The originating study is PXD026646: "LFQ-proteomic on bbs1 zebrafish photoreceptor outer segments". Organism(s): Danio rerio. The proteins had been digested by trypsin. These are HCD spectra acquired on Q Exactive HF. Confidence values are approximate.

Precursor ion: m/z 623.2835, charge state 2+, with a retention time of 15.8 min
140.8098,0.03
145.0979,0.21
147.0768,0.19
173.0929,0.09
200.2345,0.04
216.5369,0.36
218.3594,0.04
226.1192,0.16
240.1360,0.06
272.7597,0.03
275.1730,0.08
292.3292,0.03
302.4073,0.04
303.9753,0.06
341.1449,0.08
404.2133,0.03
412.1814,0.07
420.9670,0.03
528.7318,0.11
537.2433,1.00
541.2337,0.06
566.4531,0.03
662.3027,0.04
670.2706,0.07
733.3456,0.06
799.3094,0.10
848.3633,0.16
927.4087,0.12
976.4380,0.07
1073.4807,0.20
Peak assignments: 147.08: y1+ +Q, 275.17: y2+ +K, 404.21: y3+ +E, 662.30: y5+ +EE, 733.35: y6+ +A, 848.36: y7+ +D, 976.44: y8+ +Q, 1073.48: y9+ +P, 537.24: y9++, 173.09: b2+ +TA, 528.73: y9-NH3++, 145.10: a2+, 226.12: internal PQ, 341.14: internal PQD, 412.18: internal APQD, 670.27: internal PQDAEE
Call: TAPQDAEEEKQ (prob. 0.99)
Modifications: none | Formula: C50H80N14O23 | Explained intensity: 72% | Cleavages seen: 8 of 10 | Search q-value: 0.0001 | From protein: 14-3-3 protein epsilon (ywhae2, Q5CZQ1) | Location: 245-255 | Organism: Danio rerio | Observed mass: 1244.552 Da | Order not shown by the fragments: T1-A2